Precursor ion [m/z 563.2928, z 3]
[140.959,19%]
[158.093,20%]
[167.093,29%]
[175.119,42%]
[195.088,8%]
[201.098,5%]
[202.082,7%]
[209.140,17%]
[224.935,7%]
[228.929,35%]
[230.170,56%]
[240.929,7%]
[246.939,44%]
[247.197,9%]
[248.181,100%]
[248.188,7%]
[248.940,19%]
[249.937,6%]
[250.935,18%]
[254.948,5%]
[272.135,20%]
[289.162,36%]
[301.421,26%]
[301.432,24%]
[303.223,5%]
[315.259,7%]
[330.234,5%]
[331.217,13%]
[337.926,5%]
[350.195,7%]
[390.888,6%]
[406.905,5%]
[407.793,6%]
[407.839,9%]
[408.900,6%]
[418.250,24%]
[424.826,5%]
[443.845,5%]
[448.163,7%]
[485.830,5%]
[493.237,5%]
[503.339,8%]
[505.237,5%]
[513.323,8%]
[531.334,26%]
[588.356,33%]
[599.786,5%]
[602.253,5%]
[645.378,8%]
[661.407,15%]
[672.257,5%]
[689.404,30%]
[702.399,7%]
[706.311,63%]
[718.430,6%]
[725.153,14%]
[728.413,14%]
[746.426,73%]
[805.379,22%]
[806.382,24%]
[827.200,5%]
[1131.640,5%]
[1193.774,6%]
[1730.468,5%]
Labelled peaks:
158.093: y1-NH3
167.093: internal GH-CO
175.119: y1
195.088: internal GH
202.082: internal SN
230.170: tag ion
272.135: y2-NH3
289.162: y2
303.223: a1
331.217: b1
418.250: b2
503.339: a3
505.237: y4
513.323: b3-H2O
531.334: b3
588.356: b4
602.253: y5-NH3
661.407: a5
689.404: b5
706.311: y6
718.430: a6
728.413: b6-H2O
746.426: b6
805.379: y7
Best candidate: [TMT6plex]-TSLGTGHVSNSENR (confidence 99%)
Chemical formula: C65[13C]4H115N22[15N]O26 | Theoretical neutral mass: 1686.8488 Da | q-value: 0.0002 | Protein's organism: Mus musculus | Residues whose order the peaks leave open: S9-N10, S11-E12

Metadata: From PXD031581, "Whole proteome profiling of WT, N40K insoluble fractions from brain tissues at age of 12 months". Organism: Mus musculus. Conditions of this sample: run type: fraction series; material: hippocampus; time: 12 months of age; extract: RIPA-insoluble fraction (8 M urea, 2% SDS); tmt mix: wild type and N40K transgenic; fraction: 36. For digestion, trypsin was used. MS/MS on Q Exactive HF, fragmentation by HCD.